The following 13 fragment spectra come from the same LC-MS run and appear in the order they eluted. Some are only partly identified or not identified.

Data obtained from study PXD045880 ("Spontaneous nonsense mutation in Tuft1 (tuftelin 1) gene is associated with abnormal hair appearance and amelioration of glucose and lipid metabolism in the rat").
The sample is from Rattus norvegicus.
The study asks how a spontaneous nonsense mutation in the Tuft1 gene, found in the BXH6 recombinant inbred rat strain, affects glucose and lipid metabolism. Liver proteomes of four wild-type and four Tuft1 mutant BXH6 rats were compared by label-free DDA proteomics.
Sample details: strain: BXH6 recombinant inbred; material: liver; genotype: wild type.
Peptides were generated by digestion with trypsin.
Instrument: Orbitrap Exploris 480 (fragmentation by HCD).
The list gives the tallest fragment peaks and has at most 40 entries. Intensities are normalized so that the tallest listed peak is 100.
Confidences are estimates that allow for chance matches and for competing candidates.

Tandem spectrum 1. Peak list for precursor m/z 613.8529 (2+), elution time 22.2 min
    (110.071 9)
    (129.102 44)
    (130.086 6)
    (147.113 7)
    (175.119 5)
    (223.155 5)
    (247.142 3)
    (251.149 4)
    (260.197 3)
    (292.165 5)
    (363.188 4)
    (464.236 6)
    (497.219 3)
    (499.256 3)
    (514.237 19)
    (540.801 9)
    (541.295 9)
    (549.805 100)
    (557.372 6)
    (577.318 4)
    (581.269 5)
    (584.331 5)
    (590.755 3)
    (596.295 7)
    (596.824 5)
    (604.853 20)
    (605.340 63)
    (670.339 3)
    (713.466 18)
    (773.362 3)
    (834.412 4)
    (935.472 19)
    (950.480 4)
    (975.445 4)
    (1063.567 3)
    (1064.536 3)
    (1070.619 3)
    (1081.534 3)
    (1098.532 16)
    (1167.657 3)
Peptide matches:
1. RNQDRPSLLK, 0.90
Modified residues: none
Elemental formula: C51H91N19O16
Share of listed intensity explained: 46%
Protein: Ceramide synthase 2 (Cers2, Q3T1K1)
Taxon: Rattus norvegicus
Measured neutral mass: 1225.691 Da
Residues the ladder does not order: R1-D4, P6-L8
Ions assigned:
* 129.10 = y1-H2O
* 130.09 = y1-NH3
* 147.11 = y1
* 260.20 = y2
* 514.24 = b4
* 540.80 = b9^2
* 557.37 = y5
* 604.85 = parent-H2O^2
* 605.34 = parent-NH3^2
* 670.34 = b5
* 713.47 = y6
* 950.48 = b8-NH3
* 1063.57 = b9-NH3
Likely interfering peptide: KYTEQITSEK (2+), giving b2 292.17, y3 363.19, y4 464.24, y5 577.32, y8 935.47, y9 1098.53

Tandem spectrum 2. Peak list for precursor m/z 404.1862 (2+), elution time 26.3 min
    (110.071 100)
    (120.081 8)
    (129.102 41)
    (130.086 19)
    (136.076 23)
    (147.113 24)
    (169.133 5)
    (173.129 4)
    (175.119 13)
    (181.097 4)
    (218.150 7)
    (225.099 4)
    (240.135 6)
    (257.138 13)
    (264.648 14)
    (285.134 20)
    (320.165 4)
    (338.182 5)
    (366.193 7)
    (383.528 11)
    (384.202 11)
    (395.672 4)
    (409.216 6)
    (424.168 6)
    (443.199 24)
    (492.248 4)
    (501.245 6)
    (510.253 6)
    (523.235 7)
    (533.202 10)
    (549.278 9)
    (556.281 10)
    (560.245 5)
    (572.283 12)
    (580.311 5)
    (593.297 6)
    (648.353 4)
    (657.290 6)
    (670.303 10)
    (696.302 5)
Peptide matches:
1. (ac)-M(ox)SQQGAK, 0.90
Modified residues: acetylation on the N-terminus and oxidation on M1
Elemental formula: C31H54N10O13S
Share of listed intensity explained: 22%
Protein: Cysteine-rich C-terminal 1 (Crct1, D3ZGI6)
Taxon: Rattus norvegicus
Measured neutral mass: 806.358 Da
Residues the ladder does not order: M1-Q4
Ions assigned:
* 129.10 = y1-H2O
* 130.09 = y1-NH3
* 147.11 = y1
* 218.15 = y2
* 395.67 = parent-NH3^2
* 533.20 = b4
Likely interfering peptide: HSLYHYAYR (3+), giving y1 175.12, b2 225.10, b3 338.18, y3 409.22, b4 501.25, y4 572.28

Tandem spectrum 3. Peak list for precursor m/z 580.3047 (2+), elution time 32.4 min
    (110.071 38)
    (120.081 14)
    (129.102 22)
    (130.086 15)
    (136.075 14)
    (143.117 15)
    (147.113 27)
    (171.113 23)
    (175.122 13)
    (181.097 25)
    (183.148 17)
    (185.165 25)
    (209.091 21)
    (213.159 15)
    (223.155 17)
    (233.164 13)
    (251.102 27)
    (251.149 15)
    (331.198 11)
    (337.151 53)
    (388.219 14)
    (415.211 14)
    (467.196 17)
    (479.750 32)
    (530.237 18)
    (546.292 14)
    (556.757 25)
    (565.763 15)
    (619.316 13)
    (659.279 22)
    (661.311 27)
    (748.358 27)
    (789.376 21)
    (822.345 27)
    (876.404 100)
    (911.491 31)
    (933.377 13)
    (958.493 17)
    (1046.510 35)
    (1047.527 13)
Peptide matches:
1. LGISQDSAGPSK, 0.99
Modified residues: none
Elemental formula: C48H82N14O19
Share of listed intensity explained: 35%
Measured neutral mass: 1158.595 Da
Residues the ladder does not order: S7-A8, P10-S11
Ions assigned:
* 129.10 = y1-H2O
* 130.09 = y1-NH3
* 143.12 = a2
* 147.11 = y1
* 171.11 = b2
* 331.20 = y3
* 388.22 = y4
* 546.29 = y6
* 661.31 = y7
* 789.38 = y8
* 876.40 = y9
* 1046.51 = y11

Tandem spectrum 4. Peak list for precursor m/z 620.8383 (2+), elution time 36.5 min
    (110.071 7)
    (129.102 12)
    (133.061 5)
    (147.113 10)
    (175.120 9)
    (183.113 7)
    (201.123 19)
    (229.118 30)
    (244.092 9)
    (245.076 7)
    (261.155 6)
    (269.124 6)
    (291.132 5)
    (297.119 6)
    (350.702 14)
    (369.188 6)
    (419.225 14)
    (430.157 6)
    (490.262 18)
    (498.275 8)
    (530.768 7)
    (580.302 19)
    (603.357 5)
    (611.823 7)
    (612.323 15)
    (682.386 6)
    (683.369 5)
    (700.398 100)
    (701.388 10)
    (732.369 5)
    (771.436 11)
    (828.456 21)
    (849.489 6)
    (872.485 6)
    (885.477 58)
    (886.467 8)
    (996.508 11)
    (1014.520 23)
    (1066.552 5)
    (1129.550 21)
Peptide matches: unassigned
Measured neutral mass: 1239.662 Da

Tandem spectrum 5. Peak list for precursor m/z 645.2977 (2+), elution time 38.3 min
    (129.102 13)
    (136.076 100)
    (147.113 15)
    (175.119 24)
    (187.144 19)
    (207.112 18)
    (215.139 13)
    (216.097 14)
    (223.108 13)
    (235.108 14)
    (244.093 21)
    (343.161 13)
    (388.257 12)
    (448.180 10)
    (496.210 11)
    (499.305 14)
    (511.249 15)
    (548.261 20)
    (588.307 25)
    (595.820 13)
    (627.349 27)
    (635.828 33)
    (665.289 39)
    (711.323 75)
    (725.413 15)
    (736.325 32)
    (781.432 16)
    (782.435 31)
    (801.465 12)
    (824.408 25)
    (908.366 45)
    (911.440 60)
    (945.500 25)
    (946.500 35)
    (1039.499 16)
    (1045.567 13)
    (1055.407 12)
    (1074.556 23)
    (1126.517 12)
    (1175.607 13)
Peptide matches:
1. YSQSIYMQNR, 0.90
Modified residues: none
Elemental formula: C55H84N16O18S
Share of listed intensity explained: 37%
Protein: Plakophilin-2 (Pkp2, F1M7L9)
Taxon: Rattus norvegicus
Measured neutral mass: 1288.581 Da
Residues the ladder does not order: Y1-S2, M7-N9
Ions assigned:
* 136.08 = imm Y
* 175.12 = y1
* 223.11 = a2
* 448.18 = b4-H2O
* 511.25 = y8-H2O^2
* 548.26 = y4
* 711.32 = y5
* 824.41 = y6
* 911.44 = y7
* 1039.50 = y8

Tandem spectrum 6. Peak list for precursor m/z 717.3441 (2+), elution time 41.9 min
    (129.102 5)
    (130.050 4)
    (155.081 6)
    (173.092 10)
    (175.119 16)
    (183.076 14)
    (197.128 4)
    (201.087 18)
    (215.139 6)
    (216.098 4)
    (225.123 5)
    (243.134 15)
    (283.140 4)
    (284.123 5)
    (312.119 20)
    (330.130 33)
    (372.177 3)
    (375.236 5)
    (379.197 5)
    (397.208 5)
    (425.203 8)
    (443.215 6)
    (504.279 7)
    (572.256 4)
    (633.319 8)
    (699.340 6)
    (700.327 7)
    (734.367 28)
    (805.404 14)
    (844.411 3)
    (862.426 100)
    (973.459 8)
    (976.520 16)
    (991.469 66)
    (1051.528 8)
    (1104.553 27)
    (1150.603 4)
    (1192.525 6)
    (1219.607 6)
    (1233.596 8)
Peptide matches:
1. EAELEGATEETVR, 0.99
Modified residues: none
Elemental formula: C58H96N16O26
Share of listed intensity explained: 82%
Protein: Methylthioribose-1-phosphate isomerase (Mri1, Q5HZE4)
Taxon: Rattus norvegicus
Measured neutral mass: 1432.674 Da
Residues the ladder does not order: E1-A2, T11-V12
Ions assigned:
* 173.09 = a2
* 175.12 = y1
* 183.08 = b2-H2O
* 201.09 = b2
* 215.14 = int. EL-CO
* 225.12 = int. EL-H2O
* 243.13 = int. EL
* 312.12 = b3-H2O
* 330.13 = b3
* 372.18 = int. ELE
* 375.24 = y3
* 425.20 = b4-H2O
* 443.22 = b4
* 504.28 = y4
* 572.26 = b5
* 633.32 = y5
* 734.37 = y6
* 805.40 = y7
* 844.41 = y8-H2O
* 862.43 = y8
* 973.46 = y9-H2O
* 991.47 = y9
* 1104.55 = y10
* 1233.60 = y11

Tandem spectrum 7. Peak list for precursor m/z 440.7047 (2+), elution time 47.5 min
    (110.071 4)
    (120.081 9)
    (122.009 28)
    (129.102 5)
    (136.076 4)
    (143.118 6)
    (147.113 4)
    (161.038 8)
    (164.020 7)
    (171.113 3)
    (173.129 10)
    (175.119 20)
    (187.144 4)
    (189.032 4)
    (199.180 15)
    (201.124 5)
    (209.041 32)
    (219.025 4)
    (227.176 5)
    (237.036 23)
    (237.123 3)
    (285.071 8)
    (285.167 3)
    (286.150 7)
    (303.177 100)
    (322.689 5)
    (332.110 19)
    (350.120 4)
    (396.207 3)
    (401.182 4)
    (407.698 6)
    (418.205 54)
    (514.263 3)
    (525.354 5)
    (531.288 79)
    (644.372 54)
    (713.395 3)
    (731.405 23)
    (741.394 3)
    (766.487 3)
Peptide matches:
1. C(mmts)SLIDQR, 0.99
Modified residues: methylthio (MMTS) blocking on C1
Elemental formula: C34H61N11O12S2
Share of listed intensity explained: 85%
Protein: CD166 antigen (Alcam, O35112)
Taxon: Rattus norvegicus
Measured neutral mass: 879.395 Da
Residues the ladder does not order: none
Ions assigned:
* 122.01 = a1
* 173.13 = int. SL-CO
* 175.12 = y1
* 199.18 = int. LI-CO
* 201.12 = int. SL
* 209.04 = a2
* 219.03 = b2-H2O
* 227.18 = int. LI
* 237.04 = b2
* 285.17 = y2-H2O
* 286.15 = y2-NH3
* 303.18 = y2
* 322.69 = y5^2
* 332.11 = b3-H2O
* 350.12 = b3
* 401.18 = y3-NH3
* 418.21 = y3
* 514.26 = y4-NH3
* 531.29 = y4
* 644.37 = y5
* 713.40 = y6-H2O
* 731.41 = y6

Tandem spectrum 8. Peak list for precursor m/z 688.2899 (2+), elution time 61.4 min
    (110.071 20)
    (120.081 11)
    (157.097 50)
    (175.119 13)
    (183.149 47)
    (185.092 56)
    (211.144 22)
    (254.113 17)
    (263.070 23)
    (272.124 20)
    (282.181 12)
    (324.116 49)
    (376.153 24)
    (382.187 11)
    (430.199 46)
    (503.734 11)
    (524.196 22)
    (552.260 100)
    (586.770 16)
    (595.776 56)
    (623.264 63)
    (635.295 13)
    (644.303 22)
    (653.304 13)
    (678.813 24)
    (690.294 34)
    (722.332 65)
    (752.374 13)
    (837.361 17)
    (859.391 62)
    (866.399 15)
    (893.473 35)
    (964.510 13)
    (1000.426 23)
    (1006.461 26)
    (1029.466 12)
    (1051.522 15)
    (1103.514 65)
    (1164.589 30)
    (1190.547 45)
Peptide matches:
1. M(ox)DIYFPDEDSK, 0.90
Modified residues: oxidation on M1
Elemental formula: C60H86N12O23S
Share of listed intensity explained: 11%
Protein: Kynurenine formamidase (Afmid, M0RC77)
Taxon: Rattus norvegicus
Measured neutral mass: 1374.565 Da
Residues the ladder does not order: M1-D2, P6-K11
Ions assigned:
* 120.08 = imm F
* 263.07 = b2
* 376.15 = b3
* 690.29 = y6
* 837.36 = y7
* 1000.43 = y8
Likely interfering peptide: SPSPFHVVAEC(mmts)R (2+), giving y1 175.12, b2 185.09, b3 272.12, y2 324.12, y4 524.20, y5 623.26, b6 653.30, y6 722.33, b7 752.37, y7 859.39, y8 1006.46, b10 1051.52, y9 1103.51, y10 1190.55

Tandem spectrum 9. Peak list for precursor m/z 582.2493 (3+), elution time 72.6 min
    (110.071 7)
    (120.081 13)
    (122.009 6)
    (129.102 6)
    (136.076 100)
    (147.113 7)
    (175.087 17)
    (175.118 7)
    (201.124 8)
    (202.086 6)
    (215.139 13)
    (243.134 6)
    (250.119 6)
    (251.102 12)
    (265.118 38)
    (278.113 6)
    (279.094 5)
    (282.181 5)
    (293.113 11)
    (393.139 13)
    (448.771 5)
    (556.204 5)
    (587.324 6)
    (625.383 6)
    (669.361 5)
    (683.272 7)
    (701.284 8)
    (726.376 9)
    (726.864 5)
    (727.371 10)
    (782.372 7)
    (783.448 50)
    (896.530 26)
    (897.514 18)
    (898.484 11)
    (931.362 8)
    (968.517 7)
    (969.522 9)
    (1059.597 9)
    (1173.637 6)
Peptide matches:
1. HAEFESLC(mmts)AQYSADK, 0.90
Modified residues: methylthio (MMTS) blocking on C8
Elemental formula: C74H109N19O26S2
Share of listed intensity explained: 32%
Protein: Lipopolysaccharide-responsive and beige-like anchor protein (Lrba, A0A0G2JYR4)
Taxon: Rattus norvegicus
Measured neutral mass: 1743.726 Da
Residues the ladder does not order: H1-S6, A9-D14
Ions assigned:
* 110.07 = imm H
* 120.08 = imm F
* 129.10 = y1-H2O
* 136.08 = imm Y
* 147.11 = y1
* 683.27 = b6-H2O
* 701.28 = b6
* 782.37 = y7
* 931.36 = y8

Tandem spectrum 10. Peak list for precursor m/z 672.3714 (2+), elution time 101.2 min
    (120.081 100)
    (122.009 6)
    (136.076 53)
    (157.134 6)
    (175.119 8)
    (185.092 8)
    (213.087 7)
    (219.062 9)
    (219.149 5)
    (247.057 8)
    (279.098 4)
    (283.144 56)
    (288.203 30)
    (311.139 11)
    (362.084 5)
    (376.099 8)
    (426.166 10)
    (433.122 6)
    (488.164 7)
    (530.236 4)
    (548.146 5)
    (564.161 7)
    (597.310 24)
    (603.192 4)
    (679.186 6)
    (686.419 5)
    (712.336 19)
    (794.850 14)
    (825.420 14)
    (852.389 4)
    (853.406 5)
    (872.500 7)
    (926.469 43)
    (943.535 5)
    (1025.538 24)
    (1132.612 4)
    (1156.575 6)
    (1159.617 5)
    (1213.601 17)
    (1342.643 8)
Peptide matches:
1. ALSEAWALDLVR, 0.90
Modified residues: none
Elemental formula: C61H98N16O18
Share of listed intensity explained: 6%
Protein: Adenylyltransferase and sulfurtransferase MOCS3 (Mocs3, A0ABK0L1R3)
Taxon: Rattus norvegicus
Measured neutral mass: 1342.728 Da
Residues the ladder does not order: A1-L2, S3-E4, A7-V11
Ions assigned:
* 157.13 = a2
* 175.12 = y1
* 686.42 = y6
* 872.50 = y7
* 943.54 = y8
* 1159.62 = y10

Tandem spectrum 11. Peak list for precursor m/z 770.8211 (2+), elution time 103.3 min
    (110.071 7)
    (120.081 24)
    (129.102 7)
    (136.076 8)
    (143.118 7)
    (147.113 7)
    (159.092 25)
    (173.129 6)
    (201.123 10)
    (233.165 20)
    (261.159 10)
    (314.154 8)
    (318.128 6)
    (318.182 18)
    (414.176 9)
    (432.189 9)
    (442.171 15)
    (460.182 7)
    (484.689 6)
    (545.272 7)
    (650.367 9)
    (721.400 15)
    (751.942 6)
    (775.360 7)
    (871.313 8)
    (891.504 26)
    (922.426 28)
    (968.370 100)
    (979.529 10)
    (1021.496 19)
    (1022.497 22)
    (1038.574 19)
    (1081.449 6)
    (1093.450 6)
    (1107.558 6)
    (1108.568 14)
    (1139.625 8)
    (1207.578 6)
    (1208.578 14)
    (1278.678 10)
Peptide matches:
1. EGSWIPPESC(mmts)LC(mmts)K, 0.90
Modified residues: methylthio (MMTS) blocking on C10 and methylthio (MMTS) blocking on C12
Elemental formula: C65H101N15O20S4
Share of listed intensity explained: 34%
Protein: IQ motif containing GTPase activating protein 2 (Iqgap2, A0A8I6AM38)
Taxon: Rattus norvegicus
Measured neutral mass: 1539.628 Da
Residues the ladder does not order: E1-W4, P7-C12
Ions assigned:
* 129.10 = y1-H2O
* 147.11 = y1
* 159.09 = imm W
* 432.19 = a4
* 442.17 = b4-H2O
* 460.18 = b4
* 484.69 = y8^2
* 871.31 = y7
* 968.37 = y8
* 1081.45 = y9
Likely interfering peptide: VTMWVFEEDIGGR (2+), giving b2 201.12, y7 775.36, y8 922.43, y9 1021.50, y10 1207.58

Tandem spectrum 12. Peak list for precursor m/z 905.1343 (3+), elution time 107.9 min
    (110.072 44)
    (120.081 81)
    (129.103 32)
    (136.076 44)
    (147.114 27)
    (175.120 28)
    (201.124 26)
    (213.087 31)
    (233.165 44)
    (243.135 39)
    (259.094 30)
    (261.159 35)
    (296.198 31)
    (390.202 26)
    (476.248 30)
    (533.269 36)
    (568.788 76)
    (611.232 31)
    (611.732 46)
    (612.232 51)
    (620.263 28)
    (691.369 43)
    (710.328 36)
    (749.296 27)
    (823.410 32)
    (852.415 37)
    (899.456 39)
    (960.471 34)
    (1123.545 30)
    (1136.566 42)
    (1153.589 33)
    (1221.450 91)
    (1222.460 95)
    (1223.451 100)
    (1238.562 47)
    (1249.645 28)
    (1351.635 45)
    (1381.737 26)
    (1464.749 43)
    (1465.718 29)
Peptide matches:
1. RGESPPVEVNAILLDYHLWDYAR, 0.99
Modified residues: none
Elemental formula: C124H185N33O36
Share of listed intensity explained: 40%
Protein: Queuosine 5'-phosphate N-glycosylase/hydrolase (Qng1, A6KAK3)
Taxon: Rattus norvegicus
Measured neutral mass: 2712.381 Da
Residues the ladder does not order: R1-E8, W19-A22
Ions assigned:
* 110.07 = imm H
* 136.08 = imm Y
* 175.12 = y1
* 476.25 = b9^2
* 533.27 = b10^2
* 568.79 = b11^2
* 710.33 = y5
* 823.41 = y6
* 852.42 = b8
* 899.46 = parent-NH3^3
* 960.47 = y7
* 1123.55 = y8
* 1136.57 = b11
* 1238.56 = y9
* 1249.65 = b12
* 1351.64 = y10
* 1464.75 = y11

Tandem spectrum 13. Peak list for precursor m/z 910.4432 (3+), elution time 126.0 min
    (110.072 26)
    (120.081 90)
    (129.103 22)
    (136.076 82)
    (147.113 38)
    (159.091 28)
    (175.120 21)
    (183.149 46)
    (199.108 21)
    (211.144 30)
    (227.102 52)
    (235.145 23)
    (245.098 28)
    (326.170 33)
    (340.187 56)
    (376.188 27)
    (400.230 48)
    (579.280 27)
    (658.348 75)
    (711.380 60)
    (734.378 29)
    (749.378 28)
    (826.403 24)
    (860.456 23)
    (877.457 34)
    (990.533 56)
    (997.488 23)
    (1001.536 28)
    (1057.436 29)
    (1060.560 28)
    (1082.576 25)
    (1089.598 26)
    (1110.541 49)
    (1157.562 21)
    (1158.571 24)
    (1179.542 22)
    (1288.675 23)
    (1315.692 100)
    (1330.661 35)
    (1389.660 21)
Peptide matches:
1. VYM(ox)DYNATTPLEPEVIQAVTEAMK, 0.90
Modified residues: oxidation on M3
Elemental formula: C120H189N27O41S2
Share of listed intensity explained: 40%
Protein: Selenocysteine lyase (Scly, Q68FT9)
Taxon: Rattus norvegicus
Measured neutral mass: 2728.308 Da
Residues the ladder does not order: V1-E12, P13-E14, I16-Q17, A18-V19, T20-M23
Ions assigned:
* 129.10 = y1-H2O
* 136.08 = imm Y
* 147.11 = y1
* 235.15 = a2
* 326.17 = int. PEV
* 340.19 = int. PLE
* 579.28 = y5
* 658.35 = y12^2
* 749.38 = y7
* 990.53 = y9
* 1057.44 = b9-H2O
* 1089.60 = y10
* 1315.69 = y12